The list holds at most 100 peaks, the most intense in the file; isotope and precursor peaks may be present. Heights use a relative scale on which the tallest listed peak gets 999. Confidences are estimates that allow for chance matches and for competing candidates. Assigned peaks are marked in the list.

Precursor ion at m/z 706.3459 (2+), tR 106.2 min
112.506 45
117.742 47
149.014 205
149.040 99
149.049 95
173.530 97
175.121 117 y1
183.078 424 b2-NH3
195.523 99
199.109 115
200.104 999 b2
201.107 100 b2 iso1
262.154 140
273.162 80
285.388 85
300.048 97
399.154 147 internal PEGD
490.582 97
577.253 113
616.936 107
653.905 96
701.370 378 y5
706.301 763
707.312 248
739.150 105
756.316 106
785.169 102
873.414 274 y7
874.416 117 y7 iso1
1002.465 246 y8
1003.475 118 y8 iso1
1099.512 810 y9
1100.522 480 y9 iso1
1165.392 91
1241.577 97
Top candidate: AQIPEGDYLSYR
Conf.: 99%
PTMs: none
Precursor error: -0.5 ppm
Backbone bonds with an ion: 6 of 11
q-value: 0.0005
Protein: Erbin (ERBIN, Q96RT1)
Protein positions: 1097-1108
Species: Homo sapiens

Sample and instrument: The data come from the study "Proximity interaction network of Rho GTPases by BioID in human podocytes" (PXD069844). Taxon: Homo sapiens. The sample: material: immortalized podocytes, streptavidin pulldown; treatment: BioID bait Cdc42; genotype: nucleotide-free mutant. Protease used: trypsin. Instrument | Orbitrap Fusion.